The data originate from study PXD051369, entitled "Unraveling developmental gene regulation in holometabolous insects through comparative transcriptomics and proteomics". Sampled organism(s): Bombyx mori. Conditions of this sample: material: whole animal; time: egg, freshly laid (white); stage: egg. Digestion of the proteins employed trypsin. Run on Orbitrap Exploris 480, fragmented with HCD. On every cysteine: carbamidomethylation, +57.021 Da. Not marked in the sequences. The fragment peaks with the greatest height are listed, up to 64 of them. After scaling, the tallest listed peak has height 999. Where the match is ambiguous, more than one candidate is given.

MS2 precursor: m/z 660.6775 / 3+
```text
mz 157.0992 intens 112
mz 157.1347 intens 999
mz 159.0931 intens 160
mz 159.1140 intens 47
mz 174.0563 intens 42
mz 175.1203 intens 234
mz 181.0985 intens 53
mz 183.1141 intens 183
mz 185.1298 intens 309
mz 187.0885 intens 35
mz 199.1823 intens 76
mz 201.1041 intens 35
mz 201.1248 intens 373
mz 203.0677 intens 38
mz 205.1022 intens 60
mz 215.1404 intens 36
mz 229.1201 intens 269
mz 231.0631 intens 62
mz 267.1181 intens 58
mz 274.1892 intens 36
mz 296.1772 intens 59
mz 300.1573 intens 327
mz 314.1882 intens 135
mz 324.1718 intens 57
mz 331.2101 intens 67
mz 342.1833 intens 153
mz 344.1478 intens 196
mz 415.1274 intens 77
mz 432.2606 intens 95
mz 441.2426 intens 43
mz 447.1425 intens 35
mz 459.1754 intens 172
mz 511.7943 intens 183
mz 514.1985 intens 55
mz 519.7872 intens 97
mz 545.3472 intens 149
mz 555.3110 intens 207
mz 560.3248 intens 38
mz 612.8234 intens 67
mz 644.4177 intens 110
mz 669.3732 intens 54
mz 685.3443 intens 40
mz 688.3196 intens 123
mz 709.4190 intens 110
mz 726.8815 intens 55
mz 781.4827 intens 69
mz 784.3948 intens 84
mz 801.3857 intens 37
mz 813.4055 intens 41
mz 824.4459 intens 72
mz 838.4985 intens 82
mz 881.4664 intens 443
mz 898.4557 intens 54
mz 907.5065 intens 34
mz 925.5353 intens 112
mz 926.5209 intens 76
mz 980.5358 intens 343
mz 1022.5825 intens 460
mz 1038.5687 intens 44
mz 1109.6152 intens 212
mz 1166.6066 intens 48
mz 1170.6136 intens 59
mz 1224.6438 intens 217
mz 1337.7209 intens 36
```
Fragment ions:
157.0992 internal-GV
157.1347 a2
175.1203 y1
185.1298 b2
201.1248 internal-ID-28
203.0677 internal-DS
215.1404 internal-LT
229.1201 internal-ID
231.0631 internal-DD
274.1892 y2
300.1573 b3
314.1882 y3-17
331.2101 y3
344.1478 internal-DLD
432.2606 y4
459.1754 internal-DLDD
511.7943 y10^2
545.3472 y5
555.3110 y11^2
612.8234 y12^2
644.4177 y6
669.3732 y13^2
726.8815 y14^2
784.3948 y15^2
838.4985 y8
898.4557 y17^2
925.5353 y9
1022.5825 y10
1109.6152 y11
1224.6438 y12
1337.7209 y13
Sequence: AIDLDDLDSPSGHVLTGVR (confident)
Precursor mass error: +7.4 ppm | Matched intensity: 66% | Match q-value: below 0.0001 | Measured neutral mass: 1979.011 Da